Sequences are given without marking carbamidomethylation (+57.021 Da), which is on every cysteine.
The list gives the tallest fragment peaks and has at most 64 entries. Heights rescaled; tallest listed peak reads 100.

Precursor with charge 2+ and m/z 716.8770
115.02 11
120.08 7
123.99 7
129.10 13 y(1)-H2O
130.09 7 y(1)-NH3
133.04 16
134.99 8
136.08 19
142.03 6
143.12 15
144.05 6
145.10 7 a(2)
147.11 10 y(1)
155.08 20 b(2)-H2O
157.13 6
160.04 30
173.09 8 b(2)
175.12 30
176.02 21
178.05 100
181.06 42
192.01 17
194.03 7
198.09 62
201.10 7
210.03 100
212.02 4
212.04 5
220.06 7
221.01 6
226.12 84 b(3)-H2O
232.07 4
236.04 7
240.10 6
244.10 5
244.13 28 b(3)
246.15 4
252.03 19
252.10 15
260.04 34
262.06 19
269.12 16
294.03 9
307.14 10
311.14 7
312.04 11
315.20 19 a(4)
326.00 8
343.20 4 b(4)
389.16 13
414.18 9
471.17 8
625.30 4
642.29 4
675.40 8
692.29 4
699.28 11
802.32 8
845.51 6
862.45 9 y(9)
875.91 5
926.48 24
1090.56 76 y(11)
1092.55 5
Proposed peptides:
1. ATAVPMSQAAGSTLK 0.90
Modifications: none | Chemical formula: C60H105N17O21S | Calculated monoisotopic mass: 1431.7392 Da | Error: +0.2 ppm | Bonds covered: 5 of 14 | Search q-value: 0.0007 | Order not shown by the fragments: A1-T2, P5-M6, S7-L14

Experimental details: Digestion: trypsin. Mass spectrometer used: Orbitrap Fusion. The peak lists were processed by MaxQuant, which moves fragments of known charge to their 1+ m/z.